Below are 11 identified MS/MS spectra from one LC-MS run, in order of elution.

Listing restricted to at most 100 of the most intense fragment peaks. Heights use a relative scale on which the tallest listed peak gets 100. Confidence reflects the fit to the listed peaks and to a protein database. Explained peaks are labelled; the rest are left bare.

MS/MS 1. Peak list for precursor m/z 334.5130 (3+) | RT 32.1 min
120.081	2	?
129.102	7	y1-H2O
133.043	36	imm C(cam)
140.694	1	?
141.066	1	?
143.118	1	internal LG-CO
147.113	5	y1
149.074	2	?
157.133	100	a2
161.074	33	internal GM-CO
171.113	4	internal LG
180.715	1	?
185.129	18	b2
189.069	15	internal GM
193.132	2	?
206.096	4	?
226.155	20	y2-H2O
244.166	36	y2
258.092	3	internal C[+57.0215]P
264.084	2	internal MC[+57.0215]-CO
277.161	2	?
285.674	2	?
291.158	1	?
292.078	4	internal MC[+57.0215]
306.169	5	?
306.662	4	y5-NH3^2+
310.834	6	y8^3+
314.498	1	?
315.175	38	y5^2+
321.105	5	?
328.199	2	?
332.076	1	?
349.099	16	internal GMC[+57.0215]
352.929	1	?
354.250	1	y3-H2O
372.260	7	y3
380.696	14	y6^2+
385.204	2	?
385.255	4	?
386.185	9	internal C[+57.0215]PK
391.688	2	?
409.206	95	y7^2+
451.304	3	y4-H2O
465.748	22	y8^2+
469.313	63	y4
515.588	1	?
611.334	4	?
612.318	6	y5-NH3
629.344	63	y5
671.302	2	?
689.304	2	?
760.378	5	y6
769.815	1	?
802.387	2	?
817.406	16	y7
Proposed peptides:
- ALGMC[+57.0215]PKPK	confident, 99%
PTMs: carbamidomethylation on C5

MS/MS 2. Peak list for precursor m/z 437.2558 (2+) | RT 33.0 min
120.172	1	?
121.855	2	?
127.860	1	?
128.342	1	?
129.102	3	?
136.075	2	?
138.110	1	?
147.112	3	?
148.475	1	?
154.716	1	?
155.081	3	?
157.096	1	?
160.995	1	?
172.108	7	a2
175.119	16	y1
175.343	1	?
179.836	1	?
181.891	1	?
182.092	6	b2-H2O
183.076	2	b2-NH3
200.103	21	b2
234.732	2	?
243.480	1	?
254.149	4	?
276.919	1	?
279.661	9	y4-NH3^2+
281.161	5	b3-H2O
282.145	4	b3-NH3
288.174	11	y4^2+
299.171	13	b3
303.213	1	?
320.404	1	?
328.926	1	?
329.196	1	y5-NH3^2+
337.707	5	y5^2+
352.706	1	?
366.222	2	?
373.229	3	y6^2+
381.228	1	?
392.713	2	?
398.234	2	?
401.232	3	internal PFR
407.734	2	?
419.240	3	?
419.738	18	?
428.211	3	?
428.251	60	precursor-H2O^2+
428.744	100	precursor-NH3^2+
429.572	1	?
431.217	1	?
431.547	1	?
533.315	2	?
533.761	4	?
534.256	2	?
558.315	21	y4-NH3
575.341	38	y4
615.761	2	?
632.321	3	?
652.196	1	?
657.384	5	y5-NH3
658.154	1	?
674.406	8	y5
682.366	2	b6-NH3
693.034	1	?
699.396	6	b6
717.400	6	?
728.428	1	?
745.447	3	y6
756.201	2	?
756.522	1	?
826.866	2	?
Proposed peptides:
- QAVPFRR	probable, 85%
PTMs: none

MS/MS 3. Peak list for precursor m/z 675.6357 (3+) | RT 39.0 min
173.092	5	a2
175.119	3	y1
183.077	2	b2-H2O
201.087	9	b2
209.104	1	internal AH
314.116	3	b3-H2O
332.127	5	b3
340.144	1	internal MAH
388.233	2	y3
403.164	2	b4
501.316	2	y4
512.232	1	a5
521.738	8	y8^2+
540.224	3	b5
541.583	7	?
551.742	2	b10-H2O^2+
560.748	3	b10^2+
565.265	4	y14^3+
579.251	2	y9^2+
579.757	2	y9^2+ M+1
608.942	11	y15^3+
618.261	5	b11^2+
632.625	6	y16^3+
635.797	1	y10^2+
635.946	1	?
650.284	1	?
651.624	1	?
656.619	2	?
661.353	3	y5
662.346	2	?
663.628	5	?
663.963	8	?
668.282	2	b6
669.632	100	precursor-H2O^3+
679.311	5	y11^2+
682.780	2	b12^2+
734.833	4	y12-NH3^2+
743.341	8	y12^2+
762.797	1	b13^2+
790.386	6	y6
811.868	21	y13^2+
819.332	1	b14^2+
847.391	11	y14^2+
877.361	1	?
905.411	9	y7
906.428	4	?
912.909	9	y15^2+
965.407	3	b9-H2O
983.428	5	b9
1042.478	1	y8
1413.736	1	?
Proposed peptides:
- EAMAHQSLDHDEC[+57.0215]LNVR	confident, 99%
PTMs: carbamidomethylation on C13

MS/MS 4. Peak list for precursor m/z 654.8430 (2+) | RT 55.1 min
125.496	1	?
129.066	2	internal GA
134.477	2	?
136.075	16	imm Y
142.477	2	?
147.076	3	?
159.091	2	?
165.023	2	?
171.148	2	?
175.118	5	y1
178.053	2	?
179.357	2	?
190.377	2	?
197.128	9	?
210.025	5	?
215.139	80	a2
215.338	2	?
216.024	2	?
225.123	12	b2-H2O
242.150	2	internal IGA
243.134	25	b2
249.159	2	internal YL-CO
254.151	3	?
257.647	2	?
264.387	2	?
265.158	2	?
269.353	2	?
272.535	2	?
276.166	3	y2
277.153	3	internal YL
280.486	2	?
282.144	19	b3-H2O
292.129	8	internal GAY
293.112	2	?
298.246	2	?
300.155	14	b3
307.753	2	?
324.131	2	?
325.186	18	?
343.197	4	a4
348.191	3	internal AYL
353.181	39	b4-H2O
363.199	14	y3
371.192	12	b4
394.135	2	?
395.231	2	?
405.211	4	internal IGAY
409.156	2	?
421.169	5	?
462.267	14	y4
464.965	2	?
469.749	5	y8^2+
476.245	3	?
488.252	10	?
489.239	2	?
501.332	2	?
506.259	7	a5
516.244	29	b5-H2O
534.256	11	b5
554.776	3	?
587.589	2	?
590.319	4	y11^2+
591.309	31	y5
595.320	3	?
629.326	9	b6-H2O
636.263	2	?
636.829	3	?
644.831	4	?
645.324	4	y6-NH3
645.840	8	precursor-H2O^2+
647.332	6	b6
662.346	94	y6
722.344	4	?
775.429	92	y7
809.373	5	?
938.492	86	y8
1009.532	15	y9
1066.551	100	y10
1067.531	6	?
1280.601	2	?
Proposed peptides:
- EIGAYLAEVSTR	confident, 99%
PTMs: none

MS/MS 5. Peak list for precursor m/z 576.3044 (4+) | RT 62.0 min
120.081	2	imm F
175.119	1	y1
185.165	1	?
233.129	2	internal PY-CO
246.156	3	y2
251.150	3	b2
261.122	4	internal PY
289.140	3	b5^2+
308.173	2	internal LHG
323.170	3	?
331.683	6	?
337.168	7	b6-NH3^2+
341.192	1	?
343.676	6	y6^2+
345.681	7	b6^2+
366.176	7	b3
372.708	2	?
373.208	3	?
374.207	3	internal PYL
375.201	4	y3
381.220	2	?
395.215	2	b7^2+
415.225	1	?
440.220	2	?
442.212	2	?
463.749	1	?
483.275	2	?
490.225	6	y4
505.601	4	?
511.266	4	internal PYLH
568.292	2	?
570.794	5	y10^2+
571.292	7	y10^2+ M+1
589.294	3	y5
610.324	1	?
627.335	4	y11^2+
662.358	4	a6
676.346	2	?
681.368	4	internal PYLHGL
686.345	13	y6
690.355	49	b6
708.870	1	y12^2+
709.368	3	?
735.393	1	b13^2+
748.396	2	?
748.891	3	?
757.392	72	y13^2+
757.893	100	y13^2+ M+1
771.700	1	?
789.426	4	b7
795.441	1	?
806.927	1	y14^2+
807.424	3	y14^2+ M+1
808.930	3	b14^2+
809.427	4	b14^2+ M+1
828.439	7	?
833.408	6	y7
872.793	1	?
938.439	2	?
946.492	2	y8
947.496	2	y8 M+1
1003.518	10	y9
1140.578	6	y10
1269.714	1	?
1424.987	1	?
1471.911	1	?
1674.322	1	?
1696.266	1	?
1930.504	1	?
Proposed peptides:
- LHDPNLVPYLHGLFPVDEAR	confident, 99%
PTMs: none

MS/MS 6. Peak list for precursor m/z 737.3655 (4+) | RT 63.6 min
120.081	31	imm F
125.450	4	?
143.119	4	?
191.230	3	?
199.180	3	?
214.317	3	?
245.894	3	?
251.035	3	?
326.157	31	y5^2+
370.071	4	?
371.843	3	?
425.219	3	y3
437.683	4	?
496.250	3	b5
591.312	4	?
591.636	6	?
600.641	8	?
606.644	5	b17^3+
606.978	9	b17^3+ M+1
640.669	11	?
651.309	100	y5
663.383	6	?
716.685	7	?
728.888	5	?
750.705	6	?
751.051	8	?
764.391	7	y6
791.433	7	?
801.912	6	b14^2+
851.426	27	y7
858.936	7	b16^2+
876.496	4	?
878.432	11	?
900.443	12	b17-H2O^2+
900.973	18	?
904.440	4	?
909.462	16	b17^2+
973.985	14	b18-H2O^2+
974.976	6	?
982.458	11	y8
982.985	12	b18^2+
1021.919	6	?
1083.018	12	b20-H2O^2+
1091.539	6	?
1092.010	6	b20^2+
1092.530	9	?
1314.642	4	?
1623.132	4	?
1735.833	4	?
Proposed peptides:
- SLGHTVDKVEYIIM[+15.9949]GGTFMSLPESYR	probable, 90%
PTMs: oxidation on M14

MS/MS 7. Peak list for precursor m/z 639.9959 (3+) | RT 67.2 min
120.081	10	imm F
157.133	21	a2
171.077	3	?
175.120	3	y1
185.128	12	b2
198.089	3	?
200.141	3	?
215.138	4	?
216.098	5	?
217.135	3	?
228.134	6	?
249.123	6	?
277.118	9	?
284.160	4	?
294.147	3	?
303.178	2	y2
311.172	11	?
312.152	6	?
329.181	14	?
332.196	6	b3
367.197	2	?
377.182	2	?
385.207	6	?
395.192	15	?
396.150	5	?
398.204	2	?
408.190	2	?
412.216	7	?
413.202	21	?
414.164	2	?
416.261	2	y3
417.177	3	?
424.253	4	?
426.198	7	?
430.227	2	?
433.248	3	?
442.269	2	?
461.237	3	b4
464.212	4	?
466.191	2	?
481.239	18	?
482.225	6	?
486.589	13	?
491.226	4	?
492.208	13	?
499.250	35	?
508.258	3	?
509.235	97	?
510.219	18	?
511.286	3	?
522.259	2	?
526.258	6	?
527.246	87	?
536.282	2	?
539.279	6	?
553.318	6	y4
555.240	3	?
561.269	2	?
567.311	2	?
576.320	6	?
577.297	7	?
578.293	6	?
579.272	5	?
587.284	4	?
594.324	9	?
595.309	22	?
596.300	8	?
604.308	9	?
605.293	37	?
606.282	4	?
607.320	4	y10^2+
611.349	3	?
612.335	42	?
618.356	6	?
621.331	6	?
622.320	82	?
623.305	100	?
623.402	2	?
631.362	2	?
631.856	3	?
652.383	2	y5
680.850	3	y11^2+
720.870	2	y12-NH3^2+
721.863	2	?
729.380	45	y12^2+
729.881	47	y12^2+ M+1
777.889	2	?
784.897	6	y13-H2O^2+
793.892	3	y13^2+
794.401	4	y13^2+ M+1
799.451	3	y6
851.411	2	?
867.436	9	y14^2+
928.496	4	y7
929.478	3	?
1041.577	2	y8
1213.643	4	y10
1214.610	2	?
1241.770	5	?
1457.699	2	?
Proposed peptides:
- AIFEPFGDIEFVHLQR	probable, 90%
PTMs: none

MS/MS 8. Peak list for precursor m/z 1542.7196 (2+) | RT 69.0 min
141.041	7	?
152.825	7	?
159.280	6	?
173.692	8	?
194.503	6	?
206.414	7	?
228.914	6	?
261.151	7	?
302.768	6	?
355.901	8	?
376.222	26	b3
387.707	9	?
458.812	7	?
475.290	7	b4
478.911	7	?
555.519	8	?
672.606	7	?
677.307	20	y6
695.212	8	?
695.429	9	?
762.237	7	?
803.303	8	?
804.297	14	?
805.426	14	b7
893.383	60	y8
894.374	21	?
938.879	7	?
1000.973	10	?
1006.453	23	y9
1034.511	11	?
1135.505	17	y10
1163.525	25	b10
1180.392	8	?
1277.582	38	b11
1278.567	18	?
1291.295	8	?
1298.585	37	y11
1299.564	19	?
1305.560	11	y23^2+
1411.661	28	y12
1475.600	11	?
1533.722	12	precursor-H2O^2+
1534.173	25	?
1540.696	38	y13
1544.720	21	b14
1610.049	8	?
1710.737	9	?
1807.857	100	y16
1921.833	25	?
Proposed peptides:
- IYVVC[+57.0215]GLDNENPGIEIYEISENDDVSK	confident, 99%
PTMs: carbamidomethylation on C5

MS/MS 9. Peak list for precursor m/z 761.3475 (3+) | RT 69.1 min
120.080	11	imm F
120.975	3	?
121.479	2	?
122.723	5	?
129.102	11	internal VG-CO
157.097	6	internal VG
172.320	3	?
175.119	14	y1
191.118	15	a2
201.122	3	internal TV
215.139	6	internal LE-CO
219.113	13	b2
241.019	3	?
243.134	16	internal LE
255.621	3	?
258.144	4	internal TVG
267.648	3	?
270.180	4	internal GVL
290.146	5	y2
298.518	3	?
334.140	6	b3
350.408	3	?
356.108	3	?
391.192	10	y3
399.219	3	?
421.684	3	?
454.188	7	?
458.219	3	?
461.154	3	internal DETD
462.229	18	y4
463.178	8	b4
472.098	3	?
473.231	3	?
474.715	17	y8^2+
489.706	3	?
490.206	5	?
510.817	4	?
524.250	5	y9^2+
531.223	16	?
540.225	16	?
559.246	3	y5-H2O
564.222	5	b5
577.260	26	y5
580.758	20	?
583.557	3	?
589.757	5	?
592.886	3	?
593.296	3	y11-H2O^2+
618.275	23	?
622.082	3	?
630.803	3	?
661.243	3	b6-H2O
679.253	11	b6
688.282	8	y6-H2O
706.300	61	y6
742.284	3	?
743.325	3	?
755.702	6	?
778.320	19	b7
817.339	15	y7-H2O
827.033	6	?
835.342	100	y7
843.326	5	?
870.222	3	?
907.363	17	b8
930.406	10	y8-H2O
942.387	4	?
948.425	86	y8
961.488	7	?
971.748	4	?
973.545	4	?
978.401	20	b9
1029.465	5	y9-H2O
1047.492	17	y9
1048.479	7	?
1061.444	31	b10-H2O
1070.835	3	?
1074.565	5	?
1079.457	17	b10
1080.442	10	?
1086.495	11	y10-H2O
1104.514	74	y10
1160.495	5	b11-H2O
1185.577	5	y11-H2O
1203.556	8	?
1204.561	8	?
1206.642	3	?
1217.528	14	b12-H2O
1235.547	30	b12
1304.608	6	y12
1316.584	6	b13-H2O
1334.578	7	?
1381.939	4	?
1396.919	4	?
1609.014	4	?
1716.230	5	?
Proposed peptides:
- FADETDVEATVGVLEEDATDR	confident, 99%
PTMs: none

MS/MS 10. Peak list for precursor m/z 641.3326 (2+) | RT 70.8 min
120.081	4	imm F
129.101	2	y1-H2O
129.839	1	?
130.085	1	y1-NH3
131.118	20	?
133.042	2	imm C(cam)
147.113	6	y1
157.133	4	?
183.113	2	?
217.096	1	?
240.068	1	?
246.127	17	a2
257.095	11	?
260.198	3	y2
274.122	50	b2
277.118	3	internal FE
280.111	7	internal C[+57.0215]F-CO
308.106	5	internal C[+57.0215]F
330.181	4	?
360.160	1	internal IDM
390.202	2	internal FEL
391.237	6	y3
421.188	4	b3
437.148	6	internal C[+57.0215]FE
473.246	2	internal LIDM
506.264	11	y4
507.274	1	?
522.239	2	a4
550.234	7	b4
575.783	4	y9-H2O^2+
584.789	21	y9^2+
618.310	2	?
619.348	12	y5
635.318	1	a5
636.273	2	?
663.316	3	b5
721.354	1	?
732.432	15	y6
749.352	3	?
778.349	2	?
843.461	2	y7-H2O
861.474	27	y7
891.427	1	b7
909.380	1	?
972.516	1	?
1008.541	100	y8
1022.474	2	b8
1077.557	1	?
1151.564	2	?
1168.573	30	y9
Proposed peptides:
- IC[+57.0215]FELIDMLK	confident, 99%
PTMs: carbamidomethylation on C2

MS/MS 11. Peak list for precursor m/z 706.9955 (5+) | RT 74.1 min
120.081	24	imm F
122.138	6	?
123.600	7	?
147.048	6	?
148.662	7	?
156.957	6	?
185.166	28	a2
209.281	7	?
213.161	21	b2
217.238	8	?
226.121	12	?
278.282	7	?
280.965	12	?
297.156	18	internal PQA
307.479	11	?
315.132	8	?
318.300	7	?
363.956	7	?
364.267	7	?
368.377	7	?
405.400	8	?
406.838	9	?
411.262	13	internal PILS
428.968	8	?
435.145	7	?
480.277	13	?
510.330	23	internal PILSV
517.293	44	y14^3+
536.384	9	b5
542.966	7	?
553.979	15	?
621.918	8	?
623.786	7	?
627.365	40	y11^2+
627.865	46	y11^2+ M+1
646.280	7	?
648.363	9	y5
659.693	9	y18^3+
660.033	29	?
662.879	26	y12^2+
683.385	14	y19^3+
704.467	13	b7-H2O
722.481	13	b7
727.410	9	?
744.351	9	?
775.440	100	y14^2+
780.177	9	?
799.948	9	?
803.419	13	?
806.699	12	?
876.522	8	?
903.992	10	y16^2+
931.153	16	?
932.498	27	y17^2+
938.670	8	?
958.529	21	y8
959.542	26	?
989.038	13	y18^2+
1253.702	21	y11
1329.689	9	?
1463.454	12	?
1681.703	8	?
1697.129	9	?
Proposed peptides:
- VIPILSVPVSTFETALGEQPQAPVVPNVKPFEK	probable, 90%
PTMs: none

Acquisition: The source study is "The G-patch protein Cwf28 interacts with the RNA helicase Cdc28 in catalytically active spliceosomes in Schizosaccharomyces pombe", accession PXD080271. Sample species: Schizosaccharomyces pombe. Conditions of this sample: strain: h- cwf28-TAP::KanMX4; genotype: Cwf28 C-terminally TAP-tagged; material: tandem affinity purification eluate from cells; treatment: bait: Cwf28-TAP; medium: YE + 5S, 32 °C; extract: tandem affinity purification, tryptic digest. Protease for the digest: trypsin. Instrument = LTQ Orbitrap Elite; fragmentation = HCD.